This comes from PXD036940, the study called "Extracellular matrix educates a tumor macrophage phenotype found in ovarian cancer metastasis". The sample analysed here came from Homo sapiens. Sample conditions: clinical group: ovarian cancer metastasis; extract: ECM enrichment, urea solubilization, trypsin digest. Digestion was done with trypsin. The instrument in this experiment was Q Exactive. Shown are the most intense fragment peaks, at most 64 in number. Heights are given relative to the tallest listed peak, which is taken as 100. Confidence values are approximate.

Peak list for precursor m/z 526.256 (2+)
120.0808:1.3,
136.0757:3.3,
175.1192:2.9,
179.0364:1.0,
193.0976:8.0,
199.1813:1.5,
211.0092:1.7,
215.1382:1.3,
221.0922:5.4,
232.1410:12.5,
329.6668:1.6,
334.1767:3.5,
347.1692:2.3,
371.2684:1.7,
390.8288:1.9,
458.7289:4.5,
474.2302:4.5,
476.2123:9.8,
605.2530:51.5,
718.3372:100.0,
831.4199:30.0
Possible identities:
1. GYLLEEDGR, 99%
Modified residues: none | Intensity explained: 92% | Backbone bonds with an ion: 7 of 8 | Species: Homo sapiens | Precursor neutral mass: 1050.497 Da
Fragment ions: y1 175.1192, y2 232.1410, y3 347.1692, y4 476.2123, y5 605.2530, y6 718.3372, y7 831.4199, b2 221.0922, b3 334.1767, a2 193.0976, immonium Y 136.0757